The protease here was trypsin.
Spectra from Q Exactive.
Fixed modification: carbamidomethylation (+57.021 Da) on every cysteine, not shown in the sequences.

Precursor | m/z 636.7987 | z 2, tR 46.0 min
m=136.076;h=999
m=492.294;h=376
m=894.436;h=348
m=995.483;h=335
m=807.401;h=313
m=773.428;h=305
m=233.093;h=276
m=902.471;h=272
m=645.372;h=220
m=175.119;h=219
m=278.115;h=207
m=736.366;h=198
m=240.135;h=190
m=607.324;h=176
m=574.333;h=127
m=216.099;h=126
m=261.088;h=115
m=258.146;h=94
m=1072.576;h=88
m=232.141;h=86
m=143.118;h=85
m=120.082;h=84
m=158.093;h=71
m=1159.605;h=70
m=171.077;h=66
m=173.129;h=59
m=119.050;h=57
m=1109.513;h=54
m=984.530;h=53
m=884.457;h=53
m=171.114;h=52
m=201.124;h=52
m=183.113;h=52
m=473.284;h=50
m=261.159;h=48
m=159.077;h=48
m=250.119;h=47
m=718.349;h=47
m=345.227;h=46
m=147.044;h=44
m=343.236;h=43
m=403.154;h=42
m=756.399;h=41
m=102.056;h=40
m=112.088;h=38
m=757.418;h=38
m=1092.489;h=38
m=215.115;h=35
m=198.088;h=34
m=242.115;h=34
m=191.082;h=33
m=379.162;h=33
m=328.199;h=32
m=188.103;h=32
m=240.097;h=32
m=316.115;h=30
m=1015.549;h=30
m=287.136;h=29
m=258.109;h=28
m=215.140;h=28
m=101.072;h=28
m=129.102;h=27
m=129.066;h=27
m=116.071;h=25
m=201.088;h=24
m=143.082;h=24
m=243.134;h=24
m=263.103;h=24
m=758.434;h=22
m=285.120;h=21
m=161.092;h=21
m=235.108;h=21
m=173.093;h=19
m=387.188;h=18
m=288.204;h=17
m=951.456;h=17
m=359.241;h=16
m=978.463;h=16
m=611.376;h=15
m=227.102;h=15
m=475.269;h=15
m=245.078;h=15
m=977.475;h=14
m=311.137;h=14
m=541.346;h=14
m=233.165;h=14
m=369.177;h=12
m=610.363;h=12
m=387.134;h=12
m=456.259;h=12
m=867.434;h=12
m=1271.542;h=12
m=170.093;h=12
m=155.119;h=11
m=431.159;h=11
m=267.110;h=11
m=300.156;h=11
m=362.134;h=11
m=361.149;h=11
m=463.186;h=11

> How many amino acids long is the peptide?
The peptide has 11 residues.

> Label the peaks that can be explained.
136.076	immonium Y
492.294	y4
894.436	y8
995.483	y9
807.401	y7
175.119	y1
278.115	b2
736.366	y6
607.324	y5
216.099	int(NT)
261.088	b2-NH3
232.141	y2
143.118	int(LG-CO)
120.082	immonium F
158.093	y1-NH3
171.114	int(LG)
261.159	int(FL)
159.077	int(SA)
250.119	a2
718.349	y6-H2O
345.227	y3
102.056	immonium E
112.088	immonium R-NH3
1092.489	y10-NH3
215.115	y2-NH3
198.088	int(NT-H2O)
379.162	b3
328.199	y3-NH3
188.103	int(NT-CO)
316.115	int(AED)
201.088	int(AE)
263.103	int(DF)
235.108	int(DF-CO)
173.093	int(AE-CO)
978.463	y9-NH3
475.269	y4-NH3
245.078	int(ED)
977.475	y9-H2O
233.165	int(FL-CO)
362.134	b3-NH3
361.149	b3-H2O
463.186	int(AEDF)

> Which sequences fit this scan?
YNTSAEDFLGR
Confidence in the match: 0.99
Looks chimeric with: LSGLEQATNALR (2+, m/z 636.85): b2 201.124, b3 258.146, y2 288.204, y3 359.241, y4 473.284, y5 574.333, y6 645.372, y7 773.428, y8 902.471, y9 1015.549, y10 1072.576, y11 1159.605